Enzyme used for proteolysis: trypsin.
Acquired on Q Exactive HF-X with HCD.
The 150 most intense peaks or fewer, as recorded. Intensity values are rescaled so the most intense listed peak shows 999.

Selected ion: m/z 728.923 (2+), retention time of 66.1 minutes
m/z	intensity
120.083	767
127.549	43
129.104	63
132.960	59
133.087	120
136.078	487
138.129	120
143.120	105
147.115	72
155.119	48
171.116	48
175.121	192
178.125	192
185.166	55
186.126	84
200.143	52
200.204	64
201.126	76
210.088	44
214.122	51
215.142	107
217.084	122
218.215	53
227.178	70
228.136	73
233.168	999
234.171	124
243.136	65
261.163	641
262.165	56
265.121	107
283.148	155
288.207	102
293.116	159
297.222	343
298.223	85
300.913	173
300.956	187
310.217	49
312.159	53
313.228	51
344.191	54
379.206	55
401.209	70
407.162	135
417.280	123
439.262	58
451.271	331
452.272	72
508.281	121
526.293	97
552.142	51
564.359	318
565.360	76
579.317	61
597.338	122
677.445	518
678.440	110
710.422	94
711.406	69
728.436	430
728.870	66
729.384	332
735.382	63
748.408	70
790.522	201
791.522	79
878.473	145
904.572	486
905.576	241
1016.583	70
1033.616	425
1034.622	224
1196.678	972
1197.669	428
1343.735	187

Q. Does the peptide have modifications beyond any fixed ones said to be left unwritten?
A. No reportable modification.

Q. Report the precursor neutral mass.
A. Neutral mass = 2 × (m/z − 1.00728) = 1455.831 Da.

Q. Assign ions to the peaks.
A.
175.121 y1+
288.207 y2+
451.271 y3+
564.359 y4+
677.445 y5+
790.522 y6+
904.572 y7+
1033.616 y8+
1196.678 y9+
1343.735 y10+
261.163 b2+
1016.583 y8-NH3+
233.168 a2+
200.143 int(NL-CO)
227.178 int(LL)
228.136 int(NL)
265.121 int(YE-CO)
293.116 int(YE)
407.162 int(YEN)
120.083 imm. F
136.078 imm. Y
234.171 a2+ iso1
262.165 b2+ iso1
452.272 y3+ iso1
565.360 y4+ iso1
791.522 y6+ iso1
905.576 y7+ iso1
1034.622 y8+ iso1

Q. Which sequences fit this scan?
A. IFYENLLLYLR (near certain)

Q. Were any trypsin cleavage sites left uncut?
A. There are none.